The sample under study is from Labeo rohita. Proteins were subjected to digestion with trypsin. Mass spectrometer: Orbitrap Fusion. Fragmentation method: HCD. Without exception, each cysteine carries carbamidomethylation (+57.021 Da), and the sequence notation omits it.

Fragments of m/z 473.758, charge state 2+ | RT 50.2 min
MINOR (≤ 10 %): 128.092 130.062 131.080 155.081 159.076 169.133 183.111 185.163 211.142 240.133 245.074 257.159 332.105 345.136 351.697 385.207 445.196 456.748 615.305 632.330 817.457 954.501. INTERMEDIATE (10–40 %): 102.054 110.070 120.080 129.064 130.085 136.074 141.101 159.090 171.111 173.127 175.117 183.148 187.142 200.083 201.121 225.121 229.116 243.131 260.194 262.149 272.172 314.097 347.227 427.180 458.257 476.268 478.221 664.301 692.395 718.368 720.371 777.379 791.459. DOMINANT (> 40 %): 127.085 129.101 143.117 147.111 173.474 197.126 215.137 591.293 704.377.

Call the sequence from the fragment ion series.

The uncharged mass of the precursor at m/z 473.758 (2+) is 945.501 Da.

In the y series, reading runs from the C-terminus and begins at water plus a proton (19.018):
y1 147.111: +128.093 = K
y2 260.194: +113.083 = L/I
y3 347.227: +87.033 = S
y4 476.268: +129.041 = E
y5 591.293: +115.025 = D
y6 704.377: +113.084 = L/I
y7 817.457: +113.080 = L/I
Taking the last y ion from MH+ leaves 129.05 = E

Calculated mass 945.502 Da; matched peptide EILDESLK. These steps cannot tell L from I.

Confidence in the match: secure, 99%
Peak labels: 591.29 [y5], 215.14 [a2], 704.38 [y6], 129.10 [y1-H2O], 147.11 [y1], 260.19 [y2], 476.27 [y4], 130.09 [y1-NH3], 347.23 [y3], 314.10 [int. DES-H2O], 102.05 [a1], 225.12 [b2-H2O], 243.13 [b2], 458.26 [y4-H2O], 332.11 [int. DES], 817.46 [y7]